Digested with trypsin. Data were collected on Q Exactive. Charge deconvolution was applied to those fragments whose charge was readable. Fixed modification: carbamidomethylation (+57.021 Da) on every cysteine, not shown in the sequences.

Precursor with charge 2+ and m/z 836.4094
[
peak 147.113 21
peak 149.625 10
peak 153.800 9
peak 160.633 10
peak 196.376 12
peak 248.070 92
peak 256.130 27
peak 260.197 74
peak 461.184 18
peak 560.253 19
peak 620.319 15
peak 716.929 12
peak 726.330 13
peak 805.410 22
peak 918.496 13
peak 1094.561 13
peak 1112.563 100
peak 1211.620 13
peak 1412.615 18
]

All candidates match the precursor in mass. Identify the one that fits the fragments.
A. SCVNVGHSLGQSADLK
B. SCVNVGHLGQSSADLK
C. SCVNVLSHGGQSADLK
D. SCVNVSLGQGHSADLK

B, peptide SCVNVGHLGQSSADLK. Count of matched b and y ions: 9 for A, 11 for B, 8 for C and 8 for D.

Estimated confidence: confident
Identified fragments: [(147.113, "y1 +K"), (260.197, "y2 +L"), (620.319, "y6"), (805.410, "y8 +GQ"), (918.496, "y9 +L"), (1112.563, "y11 +GH"), (1211.620, "y12 +V"), (248.070, "b2 +SC"), (461.184, "b4 +VN"), (560.253, "b5 +V"), (1412.615, "b14"), (1094.561, "y11-18")]